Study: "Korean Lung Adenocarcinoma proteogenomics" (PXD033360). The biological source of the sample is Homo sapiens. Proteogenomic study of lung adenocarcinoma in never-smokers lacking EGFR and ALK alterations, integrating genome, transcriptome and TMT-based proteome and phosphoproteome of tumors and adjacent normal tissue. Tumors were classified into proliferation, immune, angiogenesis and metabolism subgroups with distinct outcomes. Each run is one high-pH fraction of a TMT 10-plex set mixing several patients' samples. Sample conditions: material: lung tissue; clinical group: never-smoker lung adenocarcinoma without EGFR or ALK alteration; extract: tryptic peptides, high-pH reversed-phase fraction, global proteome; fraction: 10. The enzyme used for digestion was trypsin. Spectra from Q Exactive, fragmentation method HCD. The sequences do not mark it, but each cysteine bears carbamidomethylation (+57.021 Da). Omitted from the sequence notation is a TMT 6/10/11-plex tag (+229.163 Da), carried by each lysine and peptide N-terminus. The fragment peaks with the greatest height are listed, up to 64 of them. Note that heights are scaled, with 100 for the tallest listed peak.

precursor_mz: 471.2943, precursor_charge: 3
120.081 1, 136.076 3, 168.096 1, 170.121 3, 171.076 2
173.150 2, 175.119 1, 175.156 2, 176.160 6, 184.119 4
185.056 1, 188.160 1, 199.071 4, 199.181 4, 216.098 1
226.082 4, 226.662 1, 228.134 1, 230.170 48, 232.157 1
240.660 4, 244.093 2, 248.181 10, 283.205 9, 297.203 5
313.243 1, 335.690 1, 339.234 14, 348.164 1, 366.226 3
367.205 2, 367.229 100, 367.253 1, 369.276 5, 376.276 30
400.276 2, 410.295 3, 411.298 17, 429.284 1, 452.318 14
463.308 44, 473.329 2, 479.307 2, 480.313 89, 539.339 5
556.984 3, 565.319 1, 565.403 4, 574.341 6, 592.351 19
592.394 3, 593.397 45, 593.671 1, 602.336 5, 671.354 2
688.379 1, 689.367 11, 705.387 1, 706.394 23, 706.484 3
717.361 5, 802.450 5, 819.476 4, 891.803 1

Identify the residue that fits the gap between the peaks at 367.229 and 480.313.
The spacing comes out at 113.084. That corresponds to leucine or isoleucine (L/I), residue mass 113.084.

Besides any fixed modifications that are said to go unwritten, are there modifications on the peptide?
No.

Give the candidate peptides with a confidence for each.
HILINESK
Confidence in the match: confident

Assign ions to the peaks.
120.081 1 n/a, 136.076 3 n/a, 168.096 1 n/a, 170.121 3 n/a, 171.076 2 n/a
173.150 2 n/a, 175.119 1 n/a, 175.156 2 n/a, 176.160 6 n/a, 184.119 4 b1++
185.056 1 n/a, 188.160 1 n/a, 199.071 4 n/a, 199.181 4 n/a, 216.098 1 internal-NE-CO
226.082 4 internal-NE-H2O, 226.662 1 n/a, 228.134 1 internal-IN, 230.170 48 whole tag, 232.157 1 y2++
240.660 4 b2++, 244.093 2 internal-NE, 248.181 10 n/a, 283.205 9 n/a, 297.203 5 b3++
313.243 1 n/a, 335.690 1 n/a, 339.234 14 a1+, 348.164 1 n/a, 366.226 3 n/a
367.205 2 n/a, 367.229 100 b1+, 367.253 1 n/a, 369.276 5 n/a, 376.276 30 y1+
400.276 2 n/a, 410.295 3 n/a, 411.298 17 n/a, 429.284 1 n/a, 452.318 14 a2+
463.308 44 y2+, 473.329 2 n/a, 479.307 2 n/a, 480.313 89 b2+, 539.339 5 n/a
556.984 3 n/a, 565.319 1 n/a, 565.403 4 a3+, 574.341 6 y3-H2O+, 592.351 19 y3+
592.394 3 n/a, 593.397 45 b3+, 593.671 1 n/a, 602.336 5 n/a, 671.354 2 n/a
688.379 1 y4-H2O+, 689.367 11 y4-NH3+, 705.387 1 n/a, 706.394 23 y4+, 706.484 3 b4+
717.361 5 n/a, 802.450 5 y5-NH3+, 819.476 4 y5+, 891.803 1 n/a

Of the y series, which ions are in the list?
y1, y2, y3, y4 and y5.